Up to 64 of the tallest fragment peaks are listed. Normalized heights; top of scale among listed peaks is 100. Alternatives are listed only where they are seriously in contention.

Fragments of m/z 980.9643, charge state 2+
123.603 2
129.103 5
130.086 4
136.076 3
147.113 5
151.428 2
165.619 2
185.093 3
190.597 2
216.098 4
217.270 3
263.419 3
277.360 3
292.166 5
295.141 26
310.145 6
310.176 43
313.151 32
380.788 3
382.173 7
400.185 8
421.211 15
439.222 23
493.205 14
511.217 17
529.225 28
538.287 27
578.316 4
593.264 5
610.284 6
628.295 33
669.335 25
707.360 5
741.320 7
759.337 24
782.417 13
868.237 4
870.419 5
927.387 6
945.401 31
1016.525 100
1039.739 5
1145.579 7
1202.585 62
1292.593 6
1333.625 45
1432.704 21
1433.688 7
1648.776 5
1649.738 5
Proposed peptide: PSQSEVMGEPHLMVEYK, 99%
Modifications: none
Molecular formula: C85H133N21O28S2
Monoisotopic mass: 1959.9070 Da
Mass error: +3.6 ppm
Bond coverage: 14 of 16
Source protein: Proteasome maturation protein (POMP, Q9Y244)
Position in protein: 121-137
Order not fixed by the main ion series: P1-S2, P10-H11
Ion assignments:
123.603 2 unknown
129.103 5 y1-H2O
130.086 4 y1-NH3
136.076 3 immonium Y
147.113 5 y1
151.428 2 unknown
165.619 2 unknown
185.093 3 b2
190.597 2 unknown
216.098 4 int(SQ)
217.270 3 unknown
263.419 3 unknown
277.360 3 unknown
292.166 5 y2-H2O
295.141 26 b3-H2O
310.145 6 unknown
310.176 43 y2
313.151 32 b3
380.788 3 unknown
382.173 7 b4-H2O
400.185 8 b4
421.211 15 y3-H2O
439.222 23 y3
493.205 14 unknown
511.217 17 b5-H2O
529.225 28 b5
538.287 27 y4
578.316 4 int(PHLMV)
593.264 5 unknown
610.284 6 b6-H2O
628.295 33 b6
669.335 25 y5
707.360 5 int(PHLMVE)
741.320 7 b7-H2O
759.337 24 b7
782.417 13 y6
868.237 4 unknown
870.419 5 unknown
927.387 6 b9-H2O
945.401 31 b9
1016.525 100 y8
1039.739 5 unknown
1145.579 7 y9
1202.585 62 y10
1292.593 6 b12
1333.625 45 y11
1432.704 21 y12
1433.688 7 unknown
1648.776 5 y14
1649.738 5 unknown

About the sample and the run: Sample organism: Homo sapiens. The experiment used HCD for fragmentation.